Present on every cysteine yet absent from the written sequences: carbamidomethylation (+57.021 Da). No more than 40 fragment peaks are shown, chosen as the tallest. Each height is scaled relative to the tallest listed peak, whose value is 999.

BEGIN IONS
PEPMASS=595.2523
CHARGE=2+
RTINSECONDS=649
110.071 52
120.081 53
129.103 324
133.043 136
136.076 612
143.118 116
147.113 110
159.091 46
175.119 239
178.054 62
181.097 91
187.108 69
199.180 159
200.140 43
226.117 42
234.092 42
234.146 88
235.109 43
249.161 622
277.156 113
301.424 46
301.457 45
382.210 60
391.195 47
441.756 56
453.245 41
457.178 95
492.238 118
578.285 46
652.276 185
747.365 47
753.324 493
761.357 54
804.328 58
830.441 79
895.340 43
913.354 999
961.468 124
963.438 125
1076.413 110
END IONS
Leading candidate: LYCTCTSER 0.99
Chemical formula: C47H76N14O18S2
Intensity explained: 64%
Species: Danio rerio
Precursor neutral mass: 1188.490 Da
Labelled peaks: 913.354: y7, 249.161: a2, 136.076: imm Y, 753.324: y6, 175.119: y1, 652.276: y5, 133.043: imm C(cam), 492.238: y4, 277.156: b2, 1076.413: y8, 457.178: y7^2+, 391.195: y3, 895.340: y7-18

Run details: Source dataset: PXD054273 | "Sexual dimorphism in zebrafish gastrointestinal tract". This sample is of Danio rerio origin. Sample conditions: material: gastrointestinal tract. The proteins underwent trypsin digestion. Fragment spectra were generated by HCD and measured on Q Exactive HF.